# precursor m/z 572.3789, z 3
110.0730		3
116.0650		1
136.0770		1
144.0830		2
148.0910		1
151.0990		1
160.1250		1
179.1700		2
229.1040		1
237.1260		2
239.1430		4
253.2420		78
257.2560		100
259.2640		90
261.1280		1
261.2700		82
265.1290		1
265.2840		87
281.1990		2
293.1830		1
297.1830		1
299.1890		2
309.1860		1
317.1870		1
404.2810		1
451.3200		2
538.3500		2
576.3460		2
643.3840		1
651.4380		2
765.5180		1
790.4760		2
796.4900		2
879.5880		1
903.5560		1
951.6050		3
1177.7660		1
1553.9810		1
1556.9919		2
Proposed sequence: [+304.2071]-VK[+304.2071]DILSK[+304.2071], 0.50; alternatively [+304.2071]-VK[+304.2071]DLLSK[+304.2071], 0.20; alternatively [+304.2071]-VK[+304.2071]DLISK[+304.2071], 0.20
Mass alone cannot separate the I and L versions.
Measured neutral mass: 1714.115 Da
Annotated peaks for the first candidate: 404.2810 (b1) | 451.3200 (y1) | 538.3500 (y2) | 651.4380 (y3) | 951.6050 (b3) | 1177.7660 (b5)

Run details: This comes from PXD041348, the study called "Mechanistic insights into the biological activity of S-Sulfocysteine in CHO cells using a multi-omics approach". Sample source (organism): Cricetulus griseus. Digest: trypsin. Measured on timsTOF Pro.